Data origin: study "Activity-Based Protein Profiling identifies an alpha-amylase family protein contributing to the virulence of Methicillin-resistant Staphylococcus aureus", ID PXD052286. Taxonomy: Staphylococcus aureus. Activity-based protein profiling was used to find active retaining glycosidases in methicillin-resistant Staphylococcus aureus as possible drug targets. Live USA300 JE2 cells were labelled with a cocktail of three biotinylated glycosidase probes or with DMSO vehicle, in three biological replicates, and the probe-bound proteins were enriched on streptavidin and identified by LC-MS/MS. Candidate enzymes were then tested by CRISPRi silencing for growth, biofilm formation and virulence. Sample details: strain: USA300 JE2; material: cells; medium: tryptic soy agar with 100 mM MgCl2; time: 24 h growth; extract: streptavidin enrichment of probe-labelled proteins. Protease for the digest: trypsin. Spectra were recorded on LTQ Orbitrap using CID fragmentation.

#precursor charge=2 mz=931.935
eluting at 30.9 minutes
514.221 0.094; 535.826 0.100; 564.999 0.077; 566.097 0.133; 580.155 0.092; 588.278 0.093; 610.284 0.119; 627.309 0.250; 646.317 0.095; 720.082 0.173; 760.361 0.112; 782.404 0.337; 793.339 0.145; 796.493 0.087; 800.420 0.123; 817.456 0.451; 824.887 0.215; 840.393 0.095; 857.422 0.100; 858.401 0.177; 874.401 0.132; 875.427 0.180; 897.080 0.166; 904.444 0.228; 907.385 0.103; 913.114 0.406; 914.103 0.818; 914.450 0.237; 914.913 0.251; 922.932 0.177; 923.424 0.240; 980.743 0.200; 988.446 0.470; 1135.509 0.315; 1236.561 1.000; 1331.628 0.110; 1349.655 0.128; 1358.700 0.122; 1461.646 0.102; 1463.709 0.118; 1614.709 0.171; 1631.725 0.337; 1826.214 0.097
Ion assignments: 646.32 (y6) | 760.36 (y7) | 874.40 (y8) | 988.45 (y9) | 1135.51 (y10) | 1236.56 (y11) | 1349.66 (y12) | 1463.71 (y13) | 824.89 (y15++) | 514.22 (b5) | 627.31 (b6) | 875.43 (b8) | 1461.65 (b13) | 1631.73 (b15) | 1331.63 (y12-H2O) | 610.28 (b6-NH3) | 857.42 (b8-H2O) | 858.40 (b8-NH3) | 1614.71 (b15-NH3) | 922.93 (p-H2O++) | 923.42 (p-NH3++)
Putative IDs:
#1 DVANNITFNNNEDGIGR (prob. 0.99)
PTMs: none
Formula: C76H119N25O30
Theoretical neutral mass: 1861.8555 Da
Intensity explained: 51%
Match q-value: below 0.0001
Precursor neutral mass: 1861.855 Da